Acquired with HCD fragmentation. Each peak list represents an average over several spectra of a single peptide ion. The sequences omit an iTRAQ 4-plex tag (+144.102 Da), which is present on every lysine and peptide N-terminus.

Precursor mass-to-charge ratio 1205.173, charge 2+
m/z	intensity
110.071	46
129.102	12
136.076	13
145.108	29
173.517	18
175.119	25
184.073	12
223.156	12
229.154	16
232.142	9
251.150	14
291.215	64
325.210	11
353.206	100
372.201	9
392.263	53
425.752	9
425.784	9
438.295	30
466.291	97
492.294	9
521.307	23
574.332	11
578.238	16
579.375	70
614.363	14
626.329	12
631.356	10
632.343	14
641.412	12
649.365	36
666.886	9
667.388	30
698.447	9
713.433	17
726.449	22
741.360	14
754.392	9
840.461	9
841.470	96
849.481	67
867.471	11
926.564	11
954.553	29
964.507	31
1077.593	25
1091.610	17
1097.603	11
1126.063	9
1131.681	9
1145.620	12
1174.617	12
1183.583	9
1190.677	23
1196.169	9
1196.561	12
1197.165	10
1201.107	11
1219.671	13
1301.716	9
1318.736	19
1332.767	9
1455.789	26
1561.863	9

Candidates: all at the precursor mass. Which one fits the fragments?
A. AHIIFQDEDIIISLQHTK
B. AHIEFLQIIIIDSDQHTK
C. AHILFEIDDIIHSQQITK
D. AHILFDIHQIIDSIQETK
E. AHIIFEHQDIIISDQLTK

It's D: AHILFDIHQIIDSIQETK. Match counts for b and y ions: 7 for A, 5 for B, 8 for C, 21 for D and 7 for E.

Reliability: 99%
Peaks accounted for:
  353.206 b2
  466.291 b3
  841.470 b6
  579.375 b4
  849.481 y6
  291.215 y1
  392.263 y2
  110.071 immonium H
  649.365 y4
  964.507 y7
  438.295 a3
  954.553 b7
  145.108 tag ion
  1455.789 y11
  1077.593 y8
  521.307 y3
  1190.677 y9
  726.449 b5
  1318.736 y10
  1091.610 b8
  632.343 y4-17
  251.150 int. HI
  1219.671 b9
  223.156 int. HI-28
  926.564 a7
  325.210 a2
  1097.603 y17(2+)
  631.356 y4-18
  1301.716 y10-17
  1332.767 b10
  698.447 a5
  492.294 int. IHQI
  666.886 b10(2+)
  1196.169 precursor-18(2+)